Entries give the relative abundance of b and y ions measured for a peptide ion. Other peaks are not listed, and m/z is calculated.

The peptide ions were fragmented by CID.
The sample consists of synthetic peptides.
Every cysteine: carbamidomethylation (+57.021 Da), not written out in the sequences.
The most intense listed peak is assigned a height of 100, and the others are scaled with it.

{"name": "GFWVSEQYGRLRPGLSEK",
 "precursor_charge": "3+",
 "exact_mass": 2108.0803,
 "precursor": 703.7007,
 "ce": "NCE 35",
 "masses": [205.097,267.150,276.155,315.676,363.187,391.176,450.269,476.271,490.245,528.320,533.293,556.830,577.277,605.786,630.346,638.362,662.328,702.391,706.320,740.378,766.913,786.447,810.429,817.415,834.378,873.957,899.531,917.473,953.003,1026.537,1055.632,1112.653,1210.564,1275.717,1323.648],
 "heights": [1,1,1,1,1,12,1,1,2,1,1,2,1,1,24,4,1,1,1,6,12,1,100,1,1,2,1,6,80,1,1,1,1,1,1],
 "annotation": ["b2","y5²⁺","y2","y6²⁺","y3","b3","y8²⁺","y4","b4","y9²⁺","y5","y10²⁺","b5","b10²⁺","y6","y11²⁺","b11²⁺","y12²⁺","b6","b12²⁺","y13²⁺","y7","y14²⁺","b14²⁺","b7","b15²⁺","y8","b16²⁺","y16²⁺","y17²⁺","y9","y10","b10","y11","b11"]}

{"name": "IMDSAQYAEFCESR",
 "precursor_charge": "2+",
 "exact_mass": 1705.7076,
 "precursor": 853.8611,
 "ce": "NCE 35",
 "masses": [245.132,262.151,360.159,391.194,447.191,518.228,531.221,551.224,595.251,630.769,646.286,674.285,698.293,731.799,797.319,809.350,827.335,880.387,898.372,1009.430,1061.436,1156.498,1189.494,1260.531,1316.529,1347.563,1445.571,1462.590,1532.603,1593.631],
 "heights": [2,6,7,9,3,12,1,45,2,1,20,2,70,13,9,39,73,19,100,26,91,17,55,14,6,13,8,22,4,1],
 "annotation": ["b2","y2","b3","y3","b4","b5","y8²⁺","y4","y9²⁺","y10²⁺","b6","y11²⁺","y5","y12²⁺","y13²⁺","b7","y6","b8","y7","b9","y8","b10","y9","y10","b11","y11","b12","y12","b13","y13"]}

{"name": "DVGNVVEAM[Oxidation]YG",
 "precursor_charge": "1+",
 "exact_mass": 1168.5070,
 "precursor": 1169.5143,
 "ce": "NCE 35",
 "masses": [386.138,386.167,457.175,485.235,584.304,586.218,685.286,713.346,784.355,784.384,898.398,931.419,955.419,1054.487,1094.482],
 "heights": [1,1,2,3,7,7,16,17,30,30,1,58,13,16,100],
 "annotation": ["y3","b4","y4","b5","b6","y5","y6","b7","y7","b8","y8","b9","y9","y10","b10"]}

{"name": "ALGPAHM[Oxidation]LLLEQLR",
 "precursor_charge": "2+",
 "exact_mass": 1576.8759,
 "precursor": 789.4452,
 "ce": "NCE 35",
 "masses": [242.150,288.203,339.203,347.671,404.213,410.240,416.262,442.782,460.755,516.299,517.297,545.304,547.299,581.818,584.829,620.348,658.388,668.874,694.334,697.385,702.389,753.927,771.472,807.418,884.556,920.502,1031.592,1033.586,1162.629,1168.651,1239.688,1290.688,1336.741,1393.762,1403.771,1506.846],
 "heights": [1,2,1,1,1,2,11,1,1,1,1,17,15,1,20,2,21,36,8,100,1,11,40,4,21,9,19,8,7,14,2,2,1,2,3,1],
 "annotation": ["b3","y2","b4","b7²⁺","b8²⁺","b5","y3","y7²⁺","b9²⁺","y8²⁺","b10²⁺","y4","b6","b11²⁺","y9²⁺","y10²⁺","y5","y11²⁺","b7","y12²⁺","b13²⁺","y13²⁺","y6","b8","y7","b9","y8","b10","b11","y9","y10","b12","y11","y12","b13","y13"]}

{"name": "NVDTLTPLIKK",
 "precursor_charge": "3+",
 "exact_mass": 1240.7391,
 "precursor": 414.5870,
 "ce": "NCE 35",
 "masses": [138.108,147.113,194.650,214.119,251.192,275.208,299.718,329.146,388.292,406.784,430.193,501.376,543.277,548.324,564.355,598.429,644.325,699.476,741.378,812.560,854.462,913.608,967.546],
 "heights": [1,1,1,60,1,1,26,4,6,7,2,3,6,2,100,18,4,4,1,1,1,1,1],
 "annotation": ["y2²⁺","y1","y3²⁺","b2","y4²⁺","y2","y5²⁺","b3","y3","y7²⁺","b4","y4","b5","b10²⁺","y10²⁺","y5","b6","y6","b7","y7","b8","y8","b9"]}

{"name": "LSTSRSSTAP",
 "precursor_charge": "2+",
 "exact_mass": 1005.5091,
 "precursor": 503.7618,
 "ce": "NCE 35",
 "masses": [187.108,201.123,273.156,288.155,302.171,309.664,353.180,360.188,375.187,403.704,410.712,446.230,462.219,545.304,618.321,632.336,705.353,719.368,806.400,820.416,891.453,893.432],
 "heights": [4,3,1,1,1,1,1,1,1,3,2,23,2,2,1,2,3,2,10,12,100,4],
 "annotation": ["y2","b2","b5²⁺","y3","b3","y6²⁺","y7²⁺","b7²⁺","y4","y8²⁺","b8²⁺","b9²⁺","y5","b5","y6","b6","y7","b7","y8","b8","b9","y9"]}

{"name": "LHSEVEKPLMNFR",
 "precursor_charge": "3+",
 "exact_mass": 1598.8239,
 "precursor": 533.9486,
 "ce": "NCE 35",
 "masses": [175.119,218.619,234.116,251.150,283.650,284.139,322.187,338.182,348.172,389.207,412.219,436.230,453.255,460.745,467.225,517.287,517.776,566.293,567.271,567.310,631.832,639.829,675.348,680.355,695.336,713.363,743.877,777.408,823.431,905.503,920.484,1033.568,1034.545,1164.608,1262.656],
 "heights": [1,1,5,18,1,1,1,1,1,25,1,3,3,1,2,4,3,3,14,14,9,1,100,5,8,1,4,22,5,1,1,1,1,1,1],
 "annotation": ["y1","y3²⁺","b4²⁺","b2","b5²⁺","y4²⁺","y2","b3","b6²⁺","y6²⁺","b7²⁺","y3","y7²⁺","b8²⁺","b4","b9²⁺","y8²⁺","b5","y4","y9²⁺","y10²⁺","b11²⁺","y11²⁺","y5","b6","b12²⁺","y12²⁺","y6","b7","y7","b8","b9","y8","b10","y10"]}

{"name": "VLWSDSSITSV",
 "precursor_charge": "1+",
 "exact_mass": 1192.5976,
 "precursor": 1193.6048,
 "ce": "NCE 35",
 "masses": [399.239,419.250,486.271,506.282,593.314,601.298,688.330,708.341,775.362,795.373,888.446,981.452,989.494,1076.526,1094.536],
 "heights": [2,1,6,1,4,13,20,5,26,12,100,38,79,49,1],
 "annotation": ["b3","y4","b4","y5","y6","b5","b6","y7","b7","y8","b8","y9","b9","b10","y10"]}

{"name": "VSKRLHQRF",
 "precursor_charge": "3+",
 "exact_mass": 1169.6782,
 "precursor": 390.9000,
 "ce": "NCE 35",
 "masses": [166.086,187.108,236.156,292.698,294.156,315.203,322.187,350.698,361.227,428.749,450.246,471.304,492.796,503.307,536.312,584.388,587.305,700.389,721.447,856.490],
 "heights": [1,5,1,1,2,1,1,1,12,10,6,1,47,1,100,1,1,1,1,1],
 "annotation": ["y1","b2","b4²⁺","b5²⁺","y4²⁺","b3","y2","y5²⁺","b6²⁺","y6²⁺","y3","b4","y7²⁺","b8²⁺","y8²⁺","b5","y4","y5","b6","y6"]}

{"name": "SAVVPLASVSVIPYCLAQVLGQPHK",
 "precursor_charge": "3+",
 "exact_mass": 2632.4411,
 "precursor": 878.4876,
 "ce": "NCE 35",
 "masses": [258.145,283.656,284.172,357.213,381.224,453.761,454.266,566.305,567.350,625.837,638.387,679.389,707.369,725.419,778.457,824.488,906.516,911.520,977.553,1010.588,1090.598,1090.637,1123.672,1220.725,1244.175,1273.712,1383.788,1413.731,1510.783,1623.868],
 "heights": [25,1,1,77,12,2,7,13,18,4,46,6,5,46,23,52,100,18,12,8,28,28,18,3,9,2,2,1,12,2],
 "annotation": ["b3","y5²⁺","y2","b4","y3","y8²⁺","b5","y5","b6","y11²⁺","b7","y6","y12²⁺","b8","y7","b9","y8","b10","y9","b11","y20²⁺","y10","b12","b13","b24²⁺","y24²⁺","b14","y12","y13","y14"]}

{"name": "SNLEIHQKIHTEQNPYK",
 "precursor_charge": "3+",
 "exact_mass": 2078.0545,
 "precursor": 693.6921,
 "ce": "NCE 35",
 "masses": [202.082,261.140,310.176,315.166,325.169,407.229,440.214,444.209,508.743,521.272,532.298,557.293,565.285,600.828,629.333,649.330,651.352,693.362,715.873,761.892,778.373,779.902,818.434,822.410,836.924,879.421,882.955,885.450,939.497,950.505,966.982,996.518,1016.480,1063.589,1129.564,1200.648,1257.659,1385.717],
 "heights": [5,8,6,19,6,17,8,11,38,20,11,16,21,73,100,91,32,1,8,74,17,14,46,12,45,40,64,24,36,14,33,9,21,11,4,4,27,1],
 "annotation": ["b2","y4²⁺","y2","b3","y5²⁺","y3","y7²⁺","b4","y8²⁺","y4","b9²⁺","b5","y9²⁺","b10²⁺","y10²⁺","y5","b11²⁺","y11²⁺","b12²⁺","y12²⁺","y6","b13²⁺","y13²⁺","b7","b14²⁺","y7","y14²⁺","b15²⁺","y15²⁺","b8","b16²⁺","y16²⁺","y8","b9","y9","b10","y10","y11"]}

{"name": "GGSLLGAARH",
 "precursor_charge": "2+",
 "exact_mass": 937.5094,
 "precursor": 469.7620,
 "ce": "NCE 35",
 "masses": [156.077,202.082,256.140,312.178,312.682,315.166,369.224,383.215,392.227,412.741,428.250,441.251,454.252,485.272,511.274,556.309,624.358,627.346,737.442,783.447,824.474,881.495],
 "heights": [21,5,1,10,10,16,10,25,4,13,18,33,22,2,100,2,67,2,2,29,1,1],
 "annotation": ["y1","b3","y5²⁺","y2","y6²⁺","b4","y7²⁺","y3","b9²⁺","y8²⁺","b5","y9²⁺","y4","b6","y5","b7","y6","b8","y7","b9","y8","y9"]}

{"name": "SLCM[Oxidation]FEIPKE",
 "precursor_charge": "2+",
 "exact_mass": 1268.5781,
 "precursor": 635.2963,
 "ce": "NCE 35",
 "masses": [201.123,276.155,308.171,361.154,373.208,381.705,455.223,486.292,508.189,535.238,561.770,591.780,615.335,655.258,762.403,784.300,897.384,909.439,994.437,1069.469,1122.532,1182.553],
 "heights": [1,6,1,1,100,1,1,15,2,31,1,1,4,3,3,15,88,4,4,8,1,1],
 "annotation": ["b2","y2","y5²⁺","b3","y3","y6²⁺","y7²⁺","y4","b4","y8²⁺","b9²⁺","y9²⁺","y5","b5","y6","b6","b7","y7","b8","y8","b9","y9"]}